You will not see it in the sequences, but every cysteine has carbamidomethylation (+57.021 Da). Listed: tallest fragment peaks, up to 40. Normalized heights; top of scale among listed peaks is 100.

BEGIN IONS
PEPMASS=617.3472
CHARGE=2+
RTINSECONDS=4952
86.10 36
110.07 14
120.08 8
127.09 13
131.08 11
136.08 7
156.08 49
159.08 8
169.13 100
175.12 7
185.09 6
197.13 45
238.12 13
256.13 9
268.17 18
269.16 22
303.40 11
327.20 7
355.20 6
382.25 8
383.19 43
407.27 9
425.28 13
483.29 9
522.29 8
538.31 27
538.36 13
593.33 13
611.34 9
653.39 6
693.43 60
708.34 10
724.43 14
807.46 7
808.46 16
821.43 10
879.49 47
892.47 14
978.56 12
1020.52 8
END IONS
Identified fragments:
86.10 → L/I immonium
110.07 → H immonium
131.08 → a2+
156.08 → y1+
159.08 → b2+
169.13 → internal-PV-CO
185.09 → internal-SP
197.13 → internal-PV
238.12 → b3-H2O+
256.13 → b3+
268.17 → internal-PVA
269.16 → y2+
327.20 → a4+
355.20 → b4+
382.25 → y3+
383.19 → internal-PVAD
425.28 → internal-PLTL
483.29 → y4+
538.31 → y10++
538.36 → internal-PLTLL
593.33 → internal-PVADPL
693.43 → y6+
808.46 → y7+
879.49 → y8+
978.56 → y9+
Proposed sequence: ASPVADPLTLLH (very high)
Modified residues: none | Elemental formula: C56H92N14O17 | Calculated monoisotopic mass: 1232.6765 Da | Precursor error: +2.7 ppm | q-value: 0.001 | Specificity: one end was not made by the enzyme | Order taken from the database: A1-S2, P7-L8

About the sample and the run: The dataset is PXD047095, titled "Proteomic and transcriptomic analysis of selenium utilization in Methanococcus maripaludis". Species of origin: Methanococcus maripaludis. Cell pellets lysed in urea/thiourea, reduced with DTT, alkylated with iodoacetamide, trypsin digested, ZipTip C18 desalted; nanoLC on Acclaim PepMap C18 with label-free DDA on a Q Exactive HF via NanoMate. Experimental condition: strain: JJ (DSM 2067); genome: CP026606; material: cells; medium: McSe medium. Proteolysis: trypsin. Fragmentation technique: HCD.